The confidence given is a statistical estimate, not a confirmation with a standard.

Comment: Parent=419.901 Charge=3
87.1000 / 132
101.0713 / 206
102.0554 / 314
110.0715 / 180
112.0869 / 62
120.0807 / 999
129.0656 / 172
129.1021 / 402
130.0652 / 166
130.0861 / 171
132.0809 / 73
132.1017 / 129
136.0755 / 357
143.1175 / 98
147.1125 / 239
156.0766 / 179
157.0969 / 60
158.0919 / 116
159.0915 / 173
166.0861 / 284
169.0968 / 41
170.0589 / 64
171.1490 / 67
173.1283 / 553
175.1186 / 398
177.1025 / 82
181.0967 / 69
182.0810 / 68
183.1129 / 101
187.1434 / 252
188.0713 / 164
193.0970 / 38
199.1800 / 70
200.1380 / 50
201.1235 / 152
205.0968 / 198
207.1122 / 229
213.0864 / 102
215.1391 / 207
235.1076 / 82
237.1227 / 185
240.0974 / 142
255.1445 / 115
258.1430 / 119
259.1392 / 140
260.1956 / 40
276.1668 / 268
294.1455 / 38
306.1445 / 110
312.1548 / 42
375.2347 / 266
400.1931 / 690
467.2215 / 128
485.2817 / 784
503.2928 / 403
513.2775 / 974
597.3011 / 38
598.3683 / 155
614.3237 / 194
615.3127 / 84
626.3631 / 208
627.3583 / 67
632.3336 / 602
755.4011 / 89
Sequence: RENLLEQVTR (99%)
Formula: C52H92N18O18 | Bonds covered: 7 of 9 | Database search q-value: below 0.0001 | From protein: 4-aminobutyrate aminotransferase, mitochondrial isoform X1 (abat, A0AC58IH31) | Position in protein: 401-410 | Residues the ladder does not order: R1-N3
Marked peaks:
175.1186 → y1
276.1668 → y2
375.2347 → y3
503.2928 → y4
632.3336 → y5
400.1931 → b3
513.2775 → b4
626.3631 → b5
755.4011 → b6
158.0919 → y1-NH3
259.1392 → y2-NH3
485.2817 → y4-H2O
614.3237 → y5-H2O
615.3127 → y5-NH3
598.3683 → a5
101.0713 → immonium Q
102.0554 → immonium E
112.0869 → immonium R-NH3

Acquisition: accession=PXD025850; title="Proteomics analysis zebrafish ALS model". Source organism: Danio rerio. Recorded for this sample: material: whole larvae; time: 6 days post fertilization. The sample was digested using trypsin. Mass spectrometer used: Q Exactive.